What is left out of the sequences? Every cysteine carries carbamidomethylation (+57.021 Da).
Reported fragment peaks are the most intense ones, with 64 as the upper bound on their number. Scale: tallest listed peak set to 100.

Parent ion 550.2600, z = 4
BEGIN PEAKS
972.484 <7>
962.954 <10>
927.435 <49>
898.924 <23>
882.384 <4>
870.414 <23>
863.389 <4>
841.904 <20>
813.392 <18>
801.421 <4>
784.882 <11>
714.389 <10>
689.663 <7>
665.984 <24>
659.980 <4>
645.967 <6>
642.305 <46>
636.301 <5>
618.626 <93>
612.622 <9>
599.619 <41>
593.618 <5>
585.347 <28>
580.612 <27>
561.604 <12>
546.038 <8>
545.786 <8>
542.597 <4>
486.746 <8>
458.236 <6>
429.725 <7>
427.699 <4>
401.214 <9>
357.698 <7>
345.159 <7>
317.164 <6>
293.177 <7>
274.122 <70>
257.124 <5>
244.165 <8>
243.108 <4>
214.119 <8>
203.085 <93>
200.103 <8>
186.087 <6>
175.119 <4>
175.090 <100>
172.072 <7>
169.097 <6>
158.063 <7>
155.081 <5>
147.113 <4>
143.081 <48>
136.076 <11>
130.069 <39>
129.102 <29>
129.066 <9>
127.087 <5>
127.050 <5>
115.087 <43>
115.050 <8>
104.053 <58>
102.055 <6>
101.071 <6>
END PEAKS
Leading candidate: MAAAGGGGGGGRYYGGGSEGGRAPK
Estimated confidence: 99%
Alternative assignments: none found
Mods: none
Elemental formula: C90H140N32O31S
Precursor mass error: +1.2 ppm
Bond coverage: 17 of 24
Protein: Heterogeneous nuclear ribonucleoprotein L (HNRNPL, P14866)
Protein positions: 35-59
Protein's organism: Homo sapiens
Neutral mass: 2197.011 Da
Ions assigned: internal-AG-28 (101.071); E immonium (102.055); M immonium (104.053); internal-GG (115.050); internal-AA-28 (115.087); internal-AG (129.066); y1-18 (129.102); Y immonium (136.076); internal-AA (143.081); y1 (147.113); internal-AP (169.097); internal-GGG (172.072); a2 (175.090); internal-AGG (186.087); internal-AAG (200.103); b2 (203.085); internal-AAA (214.119); internal-AGGG (243.108); y2 (244.165); internal-AAGG (257.124); b3 (274.122); y6^2 (293.177); a4 (317.164); b4 (345.159); y7^2 (357.698); y8^2 (401.214); y9^2 (429.725); y10^2 (458.236); y11^2 (486.746); y17^3 (542.597); y18^3 (561.604); y19^3 (580.612); y6 (585.347); y20^3 (599.619); y21^3 (618.626); y22^3 (642.305); y23^3 (665.984); y24^3 (689.663); y7 (714.389); y16^2 (784.882); y8 (801.421); y17^2 (813.392); y18^2 (841.904); y19^2 (870.414); y20^2 (898.924); y21^2 (927.435); y22^2 (962.954); y11 (972.484)

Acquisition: Sample source (organism): Homo sapiens. Experimental condition: strain: K562; material: nuclear fraction; extract: total protein; method: nanoLC-MS/MS Q Exactive Plus, data-dependent; fraction: unfractionated. The protease used was trypsin. The method of fragmentation was HCD.